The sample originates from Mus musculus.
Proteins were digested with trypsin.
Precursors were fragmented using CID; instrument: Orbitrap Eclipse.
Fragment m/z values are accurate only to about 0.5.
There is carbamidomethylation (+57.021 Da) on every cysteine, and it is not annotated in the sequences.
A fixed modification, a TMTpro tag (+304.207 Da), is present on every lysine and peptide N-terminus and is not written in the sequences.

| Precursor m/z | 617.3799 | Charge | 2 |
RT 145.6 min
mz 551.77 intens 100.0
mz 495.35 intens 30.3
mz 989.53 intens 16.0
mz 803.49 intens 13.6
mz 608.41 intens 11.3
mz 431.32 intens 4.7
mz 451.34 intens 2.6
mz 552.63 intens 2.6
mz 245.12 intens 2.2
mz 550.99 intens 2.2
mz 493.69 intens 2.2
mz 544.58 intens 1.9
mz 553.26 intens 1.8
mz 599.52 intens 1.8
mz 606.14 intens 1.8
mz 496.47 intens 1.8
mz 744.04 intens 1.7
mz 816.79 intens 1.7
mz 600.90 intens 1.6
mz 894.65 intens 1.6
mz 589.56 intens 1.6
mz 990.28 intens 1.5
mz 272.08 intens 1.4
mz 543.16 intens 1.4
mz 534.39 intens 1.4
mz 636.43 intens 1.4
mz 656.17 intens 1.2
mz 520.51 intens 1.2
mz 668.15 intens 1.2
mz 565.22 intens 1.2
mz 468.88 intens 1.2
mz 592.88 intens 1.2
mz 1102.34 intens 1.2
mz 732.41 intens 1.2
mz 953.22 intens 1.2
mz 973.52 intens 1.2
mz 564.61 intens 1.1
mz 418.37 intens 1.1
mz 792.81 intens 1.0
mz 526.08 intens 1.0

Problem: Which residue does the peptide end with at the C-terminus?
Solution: Leucine or isoleucine, L/I.

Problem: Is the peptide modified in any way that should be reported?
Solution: Nope.

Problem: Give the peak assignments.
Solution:
m/z 245.12: y2+
m/z 431.32: y3+
m/z 608.41: parent-H2O++
m/z 803.49: b5+
m/z 989.53: b6+

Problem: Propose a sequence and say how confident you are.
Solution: {"LTNGIWIL": "confident"}

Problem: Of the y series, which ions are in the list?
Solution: y2 and y3.

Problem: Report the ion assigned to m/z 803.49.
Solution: The ion at m/z 803.49 is b5+, corresponding to the first 5 residues (LTNGI), charge 1+.